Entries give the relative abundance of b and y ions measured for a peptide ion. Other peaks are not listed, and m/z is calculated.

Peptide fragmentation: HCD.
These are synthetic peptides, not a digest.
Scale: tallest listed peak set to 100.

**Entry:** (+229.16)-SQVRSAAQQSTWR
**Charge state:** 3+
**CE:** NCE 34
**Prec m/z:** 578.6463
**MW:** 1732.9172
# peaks
'175.1190','100' y1+;
'687.3704','50' b11++;
'350.7188','40' b4++;
'636.8466','36' b10++;
'445.2608','33' b2+;
'529.3012','32' b8++;
'549.2780','31' y4+;
'593.3305','30' b9++;
'677.3365','30' y5+;
'805.3951','23' y6+;
'544.3292','21' b3+;
'465.2719','18' b7++;
'780.4100','17' b12++;
'361.1983','15' y2+;
'1034.5013','15' y9+;
'876.4323','14' y7+;
'462.2459','12' y3+;
'317.2022','11' b1+;
'947.4694','10' y8+;
'429.7534','9' b6++;
'595.8049','5' y10++;
'645.3391','4' y11++;
'709.3684','4' y12++;
'403.2012','2' y6++

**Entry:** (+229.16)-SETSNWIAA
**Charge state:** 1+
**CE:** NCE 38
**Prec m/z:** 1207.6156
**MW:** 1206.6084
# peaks
'748.3675','100' b5+;
'446.2448','42' b2+;
'634.3245','34' b4+;
'934.4468','34' b6+;
'547.2925','30' b3+;
'317.2022','17' b1+;
'1047.5309','9' b7+;
'1118.5680','2' b8+

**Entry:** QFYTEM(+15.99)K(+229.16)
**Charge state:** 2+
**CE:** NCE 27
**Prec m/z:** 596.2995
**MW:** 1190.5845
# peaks
'523.3112','100' y2+;
'753.4014','80' y4+;
'652.3537','71' y3+;
'916.4647','69' y5+;
'376.2757','60' y1+;
'458.7360','54' y5++;
'276.1343','53' b2+;
'377.2043','50' y4++;
'439.1976','33' b3+;
'532.2702','9' y6++;
'540.2453','5' b4+;
'669.2878','3' b5+;
'1063.5332','3' y6+;
'816.3232','2' b6+

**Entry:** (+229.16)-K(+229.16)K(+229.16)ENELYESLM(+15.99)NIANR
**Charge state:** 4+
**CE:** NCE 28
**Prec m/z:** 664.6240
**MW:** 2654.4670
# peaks
'603.6835','100' b9+++;
'574.6729','90' b8+++;
'360.1990','50' y3+;
'587.3260','50' y5+;
'641.3782','50' b10+++;
'690.3901','50' b11+++;
'531.6587','47' b7+++;
'734.3614','47' y6+;
'477.3042','37' b6+++;
'905.0217','33' b9++;
'861.5057','27' b8++;
'728.4044','23' b12+++;
'439.6096','20' b5+++;
'715.4527','20' b6++;
'796.9844','20' b7++;
'934.4775','20' y8+;
'473.2831','17' y4+;
'961.5637','13' b10++;
'175.1190','10' y1+;
'367.6843','10' y6++;
'424.2263','10' y7++;
'766.0991','10' b13+++;
'847.4454','10' y7+;
'1063.5200','10' y9+;
'289.1619','7' y2+;
'467.7424','7' y8++;
'658.9107','7' b5++;
'358.5811','3' b3+++;
'1035.0814','3' b11++;
'1226.5834','3' y10+

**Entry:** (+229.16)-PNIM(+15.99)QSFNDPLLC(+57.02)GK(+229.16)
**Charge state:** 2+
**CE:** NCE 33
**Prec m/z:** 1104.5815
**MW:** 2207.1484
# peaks
'916.5488','100' y6+;
'593.3278','34' y3+;
'433.2972','27' y2+;
'554.3500','24' b3+;
'441.2659','20' b2+;
'706.4119','16' y4+;
'376.2757','15' y1+;
'1292.6143','14' b9+;
'701.3854','6' b4+;
'1031.5757','6' y7+;
'829.4440','5' b5+;
'1063.5444','4' b7+;
'1145.6187','4' y8+;
'819.4960','3' y5+;
'1379.7190','3' y10+;
'1177.5873','2' b8+;
'327.2230','1' b1+;
'1507.7776','1' y11+

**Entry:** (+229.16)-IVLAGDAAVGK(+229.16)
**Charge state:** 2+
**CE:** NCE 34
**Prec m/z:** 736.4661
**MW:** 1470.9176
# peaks
'343.2543','100' b1+;
'442.3227','88' b2+;
'433.2972','61' y2+;
'555.4067','60' b3+;
'674.4398','59' y5+;
'798.4922','43' b6+;
'846.4882','41' y7+;
'626.4438','39' b4+;
'917.5254','35' y8+;
'532.3656','31' y3+;
'1030.6094','26' y9+;
'1129.6779','26' y10+;
'603.4027','21' y4+;
'940.5665','20' b8+;
'376.2757','19' y1+;
'869.5294','14' b7+;
'789.4668','12' y6+;
'1039.6349','12' b9+;
'683.4653','9' b5+;
'1096.6564','3' b10+